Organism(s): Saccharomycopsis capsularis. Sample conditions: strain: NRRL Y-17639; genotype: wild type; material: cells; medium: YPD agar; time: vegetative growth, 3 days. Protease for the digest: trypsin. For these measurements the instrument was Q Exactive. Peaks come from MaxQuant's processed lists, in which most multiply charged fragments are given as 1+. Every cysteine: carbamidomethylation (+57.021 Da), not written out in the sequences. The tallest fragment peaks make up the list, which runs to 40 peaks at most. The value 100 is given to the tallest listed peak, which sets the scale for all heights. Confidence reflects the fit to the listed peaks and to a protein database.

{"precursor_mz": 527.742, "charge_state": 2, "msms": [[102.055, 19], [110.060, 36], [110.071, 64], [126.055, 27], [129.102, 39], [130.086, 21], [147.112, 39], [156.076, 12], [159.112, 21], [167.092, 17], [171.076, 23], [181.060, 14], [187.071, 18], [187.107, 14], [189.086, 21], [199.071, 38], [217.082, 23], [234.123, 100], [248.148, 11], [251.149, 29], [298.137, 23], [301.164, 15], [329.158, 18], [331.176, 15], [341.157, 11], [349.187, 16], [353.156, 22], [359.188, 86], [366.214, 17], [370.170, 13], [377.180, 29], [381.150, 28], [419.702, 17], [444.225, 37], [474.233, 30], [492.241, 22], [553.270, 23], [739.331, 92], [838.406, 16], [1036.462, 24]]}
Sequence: ESVGEGHPDK
Confidence: 0.99
Modified residues: none | Formula: C43H67N13O18 | Monoisotopic mass: 1053.4727 Da | Share of listed intensity explained: 54% | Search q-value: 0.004 | Source protein: S-adenosylmethionine synthase (DASC09_001900, A0AAV5QEI2) | Position in protein: 11-20 | Order taken from the database: E1-S2, G4-E5, G6-H7, P8-D9
Peak annotations: 102.055 = a1+, 110.071 = imm H, 129.102 = y1-H2O+, 130.086 = y1-NH3+, 147.112 = y1+, 159.112 = internal SV-CO, 187.071 = internal GE, 187.107 = internal SV, 189.086 = a2+, 199.071 = b2-H2O+, 217.082 = b2+, 298.137 = b3-H2O+, 359.188 = y3+, 370.170 = y7++, 381.150 = internal GEGH, 419.702 = y8++, 553.270 = y5+, 739.331 = y7+, 838.406 = y8+